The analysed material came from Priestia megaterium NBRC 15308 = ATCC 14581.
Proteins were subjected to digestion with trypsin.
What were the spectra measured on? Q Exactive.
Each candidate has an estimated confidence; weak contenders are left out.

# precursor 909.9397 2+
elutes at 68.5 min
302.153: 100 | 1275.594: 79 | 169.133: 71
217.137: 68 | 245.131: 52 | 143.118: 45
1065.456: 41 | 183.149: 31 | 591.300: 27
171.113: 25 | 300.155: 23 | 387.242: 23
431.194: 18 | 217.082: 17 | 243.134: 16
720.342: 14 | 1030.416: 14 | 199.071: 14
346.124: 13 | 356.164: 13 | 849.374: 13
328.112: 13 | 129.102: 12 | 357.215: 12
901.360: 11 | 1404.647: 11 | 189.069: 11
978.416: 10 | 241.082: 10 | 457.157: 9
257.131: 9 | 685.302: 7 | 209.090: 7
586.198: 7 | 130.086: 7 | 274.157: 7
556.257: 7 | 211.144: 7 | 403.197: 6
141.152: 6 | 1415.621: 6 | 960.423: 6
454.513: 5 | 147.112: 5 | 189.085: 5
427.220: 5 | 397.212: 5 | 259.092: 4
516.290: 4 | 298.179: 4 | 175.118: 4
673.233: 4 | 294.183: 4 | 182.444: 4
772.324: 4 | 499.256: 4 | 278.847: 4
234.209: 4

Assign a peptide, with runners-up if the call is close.
IMGIEPISEEESEEVK
Confidence in the match: confident

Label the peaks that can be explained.
302.15 -> b3; 1275.59 -> y11; 217.14 -> a2; 245.13 -> b2; 143.12 -> int GI-CO; 1065.46 -> y9; 183.15 -> int PI-CO; 591.30 -> y5; 171.11 -> int GI; 300.16 -> int GIE; 431.19 -> int MGIE; 217.08 -> int SE; 243.13 -> int IE; 720.34 -> y6; 199.07 -> int SE-H2O; 346.12 -> int SEE; 849.37 -> y7; 328.11 -> int SEE-H2O; 129.10 -> y1-H2O; 357.22 -> y3-H2O; 1404.65 -> y12; 189.07 -> int MG; 978.42 -> y8; 241.08 -> int EE-H2O; 685.30 -> int PISEEE; 130.09 -> y1-NH3; 274.16 -> a3; 556.26 -> int PISEE; 211.14 -> int PI; 960.42 -> y8-H2O; 147.11 -> y1; 189.09 -> int SE-CO; 427.22 -> int EPIS; 259.09 -> int EE

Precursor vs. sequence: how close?
theoretical_mz=909.9375; error=+2.4 ppm.